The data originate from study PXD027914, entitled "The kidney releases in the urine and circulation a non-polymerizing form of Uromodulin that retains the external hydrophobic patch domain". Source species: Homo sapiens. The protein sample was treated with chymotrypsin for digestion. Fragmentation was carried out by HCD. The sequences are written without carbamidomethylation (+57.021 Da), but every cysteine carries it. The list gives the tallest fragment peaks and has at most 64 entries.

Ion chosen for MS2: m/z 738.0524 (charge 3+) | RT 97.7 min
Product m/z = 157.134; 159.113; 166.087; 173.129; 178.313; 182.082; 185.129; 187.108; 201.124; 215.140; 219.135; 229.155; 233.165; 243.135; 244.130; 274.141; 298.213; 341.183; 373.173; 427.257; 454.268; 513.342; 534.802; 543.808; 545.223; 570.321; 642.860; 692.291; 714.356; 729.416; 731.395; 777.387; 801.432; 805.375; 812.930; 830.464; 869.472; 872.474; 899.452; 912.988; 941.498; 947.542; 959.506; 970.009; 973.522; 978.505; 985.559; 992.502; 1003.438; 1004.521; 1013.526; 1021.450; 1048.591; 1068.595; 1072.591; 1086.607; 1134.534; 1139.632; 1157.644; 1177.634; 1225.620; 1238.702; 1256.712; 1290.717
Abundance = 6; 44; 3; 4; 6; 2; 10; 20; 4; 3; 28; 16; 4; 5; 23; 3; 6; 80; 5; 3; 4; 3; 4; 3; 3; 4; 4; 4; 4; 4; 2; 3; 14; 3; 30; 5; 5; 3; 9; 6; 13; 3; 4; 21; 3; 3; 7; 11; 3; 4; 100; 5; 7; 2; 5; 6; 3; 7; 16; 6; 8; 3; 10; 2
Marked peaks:
1013.526 y19²⁺
159.113 a2
812.930 b16²⁺
244.130 internal-VSG
970.009 y18²⁺
187.108 b2
229.155 y2
801.432 y7
941.498 y17²⁺
992.502 b19²⁺
912.988 y16²⁺
869.472 y15²⁺
642.860 y11²⁺
1004.521 y19-H2O²⁺
173.129 internal-SL-CO
201.124 internal-SL
274.141 b3
Candidate: SVSGGSLPQDRVIDGRDLMPL, fairly confident, 90%
Modifications: none
Molecular formula: C93H158N28O32S
Mass error: +1.6 ppm
Intensity explained: 50%
Bonds covered: 9 of 20
Measured neutral mass: 2211.135 Da
Peptide ends: one end was not made by the enzyme